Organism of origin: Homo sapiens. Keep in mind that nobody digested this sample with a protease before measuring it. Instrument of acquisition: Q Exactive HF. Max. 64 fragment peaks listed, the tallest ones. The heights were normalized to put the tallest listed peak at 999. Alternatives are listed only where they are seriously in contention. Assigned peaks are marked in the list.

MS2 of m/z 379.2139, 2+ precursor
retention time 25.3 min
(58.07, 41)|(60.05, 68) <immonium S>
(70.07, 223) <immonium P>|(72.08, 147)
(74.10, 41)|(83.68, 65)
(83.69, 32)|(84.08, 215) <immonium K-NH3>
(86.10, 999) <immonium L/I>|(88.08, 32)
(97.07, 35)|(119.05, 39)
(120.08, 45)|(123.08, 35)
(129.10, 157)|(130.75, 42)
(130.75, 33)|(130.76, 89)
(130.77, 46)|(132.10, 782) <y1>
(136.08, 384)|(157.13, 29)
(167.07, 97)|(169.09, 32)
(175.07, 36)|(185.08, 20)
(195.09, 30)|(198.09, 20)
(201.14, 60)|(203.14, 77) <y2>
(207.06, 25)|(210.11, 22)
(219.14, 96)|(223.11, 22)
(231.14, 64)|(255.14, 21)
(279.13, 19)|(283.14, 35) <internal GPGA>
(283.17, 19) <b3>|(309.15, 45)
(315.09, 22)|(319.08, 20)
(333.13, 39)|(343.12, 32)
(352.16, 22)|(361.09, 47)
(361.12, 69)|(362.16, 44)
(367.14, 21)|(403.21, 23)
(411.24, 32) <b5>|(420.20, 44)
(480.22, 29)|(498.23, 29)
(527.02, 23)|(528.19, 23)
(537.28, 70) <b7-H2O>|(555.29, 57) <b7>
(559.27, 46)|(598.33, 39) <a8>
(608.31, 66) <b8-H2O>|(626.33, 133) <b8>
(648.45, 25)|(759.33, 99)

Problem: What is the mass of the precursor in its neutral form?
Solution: The m/z less the proton mass (1.00728), all multiplied by 2, is 756.413 Da.

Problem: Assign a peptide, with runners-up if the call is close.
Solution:
#1 KGPGAGSAL 0.95

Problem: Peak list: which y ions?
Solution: y1 and y2.

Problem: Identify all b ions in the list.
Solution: b3, b5, b7 and b8.